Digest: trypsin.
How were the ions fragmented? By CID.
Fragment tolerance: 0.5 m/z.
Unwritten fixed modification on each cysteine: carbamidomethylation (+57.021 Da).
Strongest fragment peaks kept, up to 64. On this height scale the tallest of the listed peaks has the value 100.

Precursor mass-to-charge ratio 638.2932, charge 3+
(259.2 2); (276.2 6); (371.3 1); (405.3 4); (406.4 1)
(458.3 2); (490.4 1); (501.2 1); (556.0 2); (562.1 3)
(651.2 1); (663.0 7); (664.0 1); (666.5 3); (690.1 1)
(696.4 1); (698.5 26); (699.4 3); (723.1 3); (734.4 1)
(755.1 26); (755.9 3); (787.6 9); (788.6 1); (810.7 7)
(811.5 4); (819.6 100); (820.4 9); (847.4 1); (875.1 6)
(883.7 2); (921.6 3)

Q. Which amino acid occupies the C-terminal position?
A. Arginine, i.e. R.

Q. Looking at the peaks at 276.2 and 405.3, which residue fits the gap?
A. A gap of 129.1 fits glutamate (E), residue mass 129.0.

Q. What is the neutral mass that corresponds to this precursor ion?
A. Subtract 1.00728 from the m/z and multiply the result by 3: 1911.858 Da.

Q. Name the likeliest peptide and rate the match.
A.
1. FQEIANRENCESLM(ox)R | 99%

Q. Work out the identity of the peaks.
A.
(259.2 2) [n/a]; (276.2 6) [b2+]; (371.3 1) [n/a]; (405.3 4) [b3+]; (406.4 1) [b3+ isotope]
(458.3 2) [n/a]; (490.4 1) [n/a]; (501.2 1) [n/a]; (556.0 2) [n/a]; (562.1 3) [n/a]
(651.2 1) [n/a]; (663.0 7) [y10++]; (664.0 1) [n/a]; (666.5 3) [n/a]; (690.1 1) [n/a]
(696.4 1) [n/a]; (698.5 26) [y11++]; (699.4 3) [n/a]; (723.1 3) [n/a]; (734.4 1) [n/a]
(755.1 26) [y12++]; (755.9 3) [n/a]; (787.6 9) [b13-H2O++]; (788.6 1) [n/a]; (810.7 7) [n/a]
(811.5 4) [y6+]; (819.6 100) [y13++]; (820.4 9) [n/a]; (847.4 1) [n/a]; (875.1 6) [n/a]
(883.7 2) [y14++]; (921.6 3) [n/a]

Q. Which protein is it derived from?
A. N-succinylglutamate 5-semialdehyde dehydrogenase (B9G79_17635, A0A1Z3NCT5, Bdellovibrio bacteriovorus), residues 344 to 358 (shared; other genes: 1).

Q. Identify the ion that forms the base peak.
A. m/z 819.6 represents y13++, namely the last 13 residues (EIANRENCESLMR), charge 2+.

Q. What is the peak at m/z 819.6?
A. The peak at m/z 819.6 is assigned to y13++, which represents the last 13 residues (EIANRENCESLMR), charge 2+.